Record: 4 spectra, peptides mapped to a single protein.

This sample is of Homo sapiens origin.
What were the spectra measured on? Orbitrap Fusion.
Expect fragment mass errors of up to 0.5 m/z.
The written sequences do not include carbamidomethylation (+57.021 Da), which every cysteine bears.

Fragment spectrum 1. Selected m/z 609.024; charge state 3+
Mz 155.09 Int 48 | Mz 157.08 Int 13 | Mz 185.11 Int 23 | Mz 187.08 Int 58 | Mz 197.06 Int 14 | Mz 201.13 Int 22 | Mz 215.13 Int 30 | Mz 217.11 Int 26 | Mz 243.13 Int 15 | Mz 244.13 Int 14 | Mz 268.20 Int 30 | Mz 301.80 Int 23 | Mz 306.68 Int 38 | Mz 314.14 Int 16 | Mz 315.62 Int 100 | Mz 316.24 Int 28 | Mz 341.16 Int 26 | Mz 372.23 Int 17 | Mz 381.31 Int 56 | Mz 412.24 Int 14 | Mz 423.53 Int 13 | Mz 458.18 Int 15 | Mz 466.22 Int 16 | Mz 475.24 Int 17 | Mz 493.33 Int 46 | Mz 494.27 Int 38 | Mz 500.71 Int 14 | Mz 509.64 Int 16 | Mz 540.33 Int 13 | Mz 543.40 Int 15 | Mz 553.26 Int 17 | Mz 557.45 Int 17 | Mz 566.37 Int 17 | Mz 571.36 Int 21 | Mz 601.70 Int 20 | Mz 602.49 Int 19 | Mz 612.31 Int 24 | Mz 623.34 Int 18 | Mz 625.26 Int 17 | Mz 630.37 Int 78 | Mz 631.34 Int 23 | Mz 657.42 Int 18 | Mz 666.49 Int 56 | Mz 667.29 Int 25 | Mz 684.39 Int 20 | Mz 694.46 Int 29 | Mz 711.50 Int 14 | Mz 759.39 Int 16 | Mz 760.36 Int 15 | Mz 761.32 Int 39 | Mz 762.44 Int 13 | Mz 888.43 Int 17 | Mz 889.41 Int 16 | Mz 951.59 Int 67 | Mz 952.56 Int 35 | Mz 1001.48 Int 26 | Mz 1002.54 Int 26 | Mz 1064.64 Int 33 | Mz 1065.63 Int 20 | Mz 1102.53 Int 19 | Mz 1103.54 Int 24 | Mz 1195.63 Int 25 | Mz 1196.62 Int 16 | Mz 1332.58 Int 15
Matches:
- K[+8.0142]DGALHMIGSLAEILLK[+8.0142], 99%
Peak annotations: 155.09 y1 | 268.20 y2 | 315.62 b6^2+ | 381.31 y3 | 466.22 b9^2+ | 475.24 b5-H2O | 493.33 b5 | 509.64 b10^2+ | 557.45 b11-H2O^2+ | 566.37 b11^2+ | 601.70 b12^2+ | 612.31 b6-H2O | 623.34 y5 | 630.37 b6 | 631.34 b6 isotope | 657.42 b13-H2O^2+ | 666.49 b13^2+ | 694.46 y6 | 759.39 y14^2+ | 761.32 b7 | 762.44 b7 isotope | 951.59 y9 | 952.56 y9 isotope | 1001.48 b10-NH3 | 1064.64 y10 | 1065.63 y10 isotope | 1195.63 y11 | 1196.62 y11 isotope

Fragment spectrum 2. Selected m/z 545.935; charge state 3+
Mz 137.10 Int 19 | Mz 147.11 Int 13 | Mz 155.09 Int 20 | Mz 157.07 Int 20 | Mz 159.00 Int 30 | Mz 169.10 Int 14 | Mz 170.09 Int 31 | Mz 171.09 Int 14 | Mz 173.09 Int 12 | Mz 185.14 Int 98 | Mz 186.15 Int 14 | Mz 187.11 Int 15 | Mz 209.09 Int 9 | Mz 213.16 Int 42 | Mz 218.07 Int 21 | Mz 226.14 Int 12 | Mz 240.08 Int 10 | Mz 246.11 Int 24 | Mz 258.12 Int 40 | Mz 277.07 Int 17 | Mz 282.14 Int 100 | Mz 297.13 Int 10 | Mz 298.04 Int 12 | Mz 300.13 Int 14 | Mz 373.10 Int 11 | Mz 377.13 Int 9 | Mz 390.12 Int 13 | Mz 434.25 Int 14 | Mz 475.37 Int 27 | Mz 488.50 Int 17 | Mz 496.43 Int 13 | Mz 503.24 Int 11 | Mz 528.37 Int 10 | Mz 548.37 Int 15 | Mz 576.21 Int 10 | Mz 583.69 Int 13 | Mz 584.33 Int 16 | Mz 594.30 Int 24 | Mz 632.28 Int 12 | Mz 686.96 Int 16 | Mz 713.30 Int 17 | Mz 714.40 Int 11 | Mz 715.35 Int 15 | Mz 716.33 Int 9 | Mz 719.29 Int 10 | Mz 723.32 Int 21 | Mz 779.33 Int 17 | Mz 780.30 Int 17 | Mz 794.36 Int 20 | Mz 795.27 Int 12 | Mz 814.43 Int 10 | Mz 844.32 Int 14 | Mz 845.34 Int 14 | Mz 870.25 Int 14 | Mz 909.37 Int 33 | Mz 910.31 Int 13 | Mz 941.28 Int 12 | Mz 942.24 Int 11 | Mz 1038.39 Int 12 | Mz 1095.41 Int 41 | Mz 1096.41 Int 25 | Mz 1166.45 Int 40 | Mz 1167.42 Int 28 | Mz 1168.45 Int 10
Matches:
- VLTGVAGEDAECHAAK[+8.0142], 99%
Peak annotations: 137.10 y1-H2O | 155.09 y1 | 185.14 a2 | 209.09 y2-NH3 | 213.16 b2 | 226.14 y2 | 297.13 y3 | 434.25 y4 | 548.37 y10^2+ | 576.21 y5-H2O | 583.69 y11^2+ | 594.30 y5 | 723.32 y6 | 794.36 y7 | 795.27 y7 isotope | 909.37 y8 | 910.31 y8 isotope | 1038.39 y9 | 1095.41 y10 | 1096.41 y10 isotope | 1166.45 y11 | 1167.42 y11 isotope

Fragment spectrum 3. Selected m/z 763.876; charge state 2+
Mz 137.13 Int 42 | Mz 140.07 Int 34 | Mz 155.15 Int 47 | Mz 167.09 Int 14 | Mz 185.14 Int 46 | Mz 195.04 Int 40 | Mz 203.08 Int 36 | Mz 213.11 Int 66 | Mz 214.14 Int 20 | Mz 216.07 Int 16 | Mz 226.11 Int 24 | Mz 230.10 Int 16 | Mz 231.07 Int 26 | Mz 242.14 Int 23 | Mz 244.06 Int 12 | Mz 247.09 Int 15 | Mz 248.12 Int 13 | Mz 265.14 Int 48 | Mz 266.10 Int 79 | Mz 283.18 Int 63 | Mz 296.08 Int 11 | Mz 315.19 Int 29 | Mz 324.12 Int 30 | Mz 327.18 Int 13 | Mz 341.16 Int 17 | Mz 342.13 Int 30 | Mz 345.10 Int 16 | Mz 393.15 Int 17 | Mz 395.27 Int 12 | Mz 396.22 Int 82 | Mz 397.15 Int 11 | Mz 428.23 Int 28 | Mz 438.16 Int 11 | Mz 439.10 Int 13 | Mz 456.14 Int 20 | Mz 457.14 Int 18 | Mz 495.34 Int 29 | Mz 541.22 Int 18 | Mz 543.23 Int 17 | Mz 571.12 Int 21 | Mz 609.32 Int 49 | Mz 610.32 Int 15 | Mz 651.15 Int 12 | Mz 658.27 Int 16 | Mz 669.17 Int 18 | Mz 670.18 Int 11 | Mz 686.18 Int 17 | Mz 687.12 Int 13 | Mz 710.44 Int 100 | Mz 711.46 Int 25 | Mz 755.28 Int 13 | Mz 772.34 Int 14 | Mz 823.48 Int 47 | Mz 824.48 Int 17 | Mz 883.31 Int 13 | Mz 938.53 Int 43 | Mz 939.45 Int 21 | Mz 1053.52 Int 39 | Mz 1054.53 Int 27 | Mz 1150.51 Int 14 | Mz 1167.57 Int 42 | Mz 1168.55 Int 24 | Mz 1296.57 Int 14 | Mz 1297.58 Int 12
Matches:
- ETENDDLTNVIQK[+8.0142], 99%
Peak annotations: 137.13 y1-H2O | 155.15 y1 | 203.08 a2 | 213.11 b2-H2O | 231.07 b2 | 265.14 y2-H2O | 266.10 y2-NH3 | 283.18 y2 | 342.13 b3-H2O | 396.22 y3 | 397.15 y3 isotope | 456.14 b4-H2O | 495.34 y4 | 571.12 b5-H2O | 609.32 y5 | 610.32 y5 isotope | 686.18 b6-H2O | 710.44 y6 | 711.46 y6 isotope | 823.48 y7 | 824.48 y7 isotope | 938.53 y8 | 939.45 y8 isotope | 1053.52 y9 | 1054.53 y9 isotope | 1167.57 y10 | 1168.55 y10 isotope | 1296.57 y11 | 1297.58 y11 isotope

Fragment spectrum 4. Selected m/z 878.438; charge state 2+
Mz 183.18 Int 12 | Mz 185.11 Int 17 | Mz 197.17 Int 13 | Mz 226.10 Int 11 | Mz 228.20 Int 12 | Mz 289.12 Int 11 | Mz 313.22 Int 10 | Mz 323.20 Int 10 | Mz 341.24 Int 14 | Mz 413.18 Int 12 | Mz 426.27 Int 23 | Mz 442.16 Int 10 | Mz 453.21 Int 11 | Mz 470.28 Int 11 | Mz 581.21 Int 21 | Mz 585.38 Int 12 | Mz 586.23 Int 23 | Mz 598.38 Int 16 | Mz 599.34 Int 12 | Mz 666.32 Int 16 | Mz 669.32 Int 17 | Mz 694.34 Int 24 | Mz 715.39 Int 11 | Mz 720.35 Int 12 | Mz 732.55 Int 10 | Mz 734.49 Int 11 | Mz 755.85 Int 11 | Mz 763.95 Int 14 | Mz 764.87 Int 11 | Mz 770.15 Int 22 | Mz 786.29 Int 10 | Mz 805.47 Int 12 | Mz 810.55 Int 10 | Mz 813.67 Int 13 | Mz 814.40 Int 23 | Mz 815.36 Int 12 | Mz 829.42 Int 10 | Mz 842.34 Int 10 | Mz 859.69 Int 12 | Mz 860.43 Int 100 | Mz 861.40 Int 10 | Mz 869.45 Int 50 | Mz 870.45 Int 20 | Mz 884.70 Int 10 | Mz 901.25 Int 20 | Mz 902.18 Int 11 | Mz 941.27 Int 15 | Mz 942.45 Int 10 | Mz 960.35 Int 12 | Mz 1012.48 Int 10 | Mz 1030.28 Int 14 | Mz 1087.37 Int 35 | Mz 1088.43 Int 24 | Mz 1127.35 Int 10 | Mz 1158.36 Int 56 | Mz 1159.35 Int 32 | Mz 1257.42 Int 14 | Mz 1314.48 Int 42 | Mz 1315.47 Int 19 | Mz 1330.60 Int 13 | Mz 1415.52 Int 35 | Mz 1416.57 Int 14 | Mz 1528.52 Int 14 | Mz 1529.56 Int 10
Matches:
- KVLTGVAGEDAECHAAK, 99%
Peak annotations: 228.20 b2 | 289.12 y3 | 313.22 a3 | 323.20 b3-H2O | 341.24 b3 | 426.27 y4 | 442.16 b4 | 581.21 b6-NH3 | 586.23 y5 | 598.38 b6 | 669.32 b7 | 734.49 b14^2+ | 786.29 y7 | 805.47 b16^2+ or y16-H2O^2+ | 814.40 y16^2+ | 869.45 parent-H2O^2+ | 901.25 y8 | 902.18 y8 isotope | 1030.28 y9 | 1087.37 y10 | 1088.43 y10 isotope | 1158.36 y11 | 1159.35 y11 isotope | 1257.42 y12 | 1314.48 y13 | 1315.47 y13 isotope | 1330.60 b13 | 1415.52 y14 | 1416.57 y14 isotope | 1528.52 y15 | 1529.56 y15 isotope

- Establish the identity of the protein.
  Importin-7 (IPO7, O95373).

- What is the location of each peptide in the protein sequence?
  KDGALHMIGSLAEILLK (429-445), ETENDDLTNVIQK (552-564), KVLTGVAGEDAECHAAK (724-740), VLTGVAGEDAECHAAK (725-740).

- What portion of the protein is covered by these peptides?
  Coverage: 47 of 1038 residues, 5%.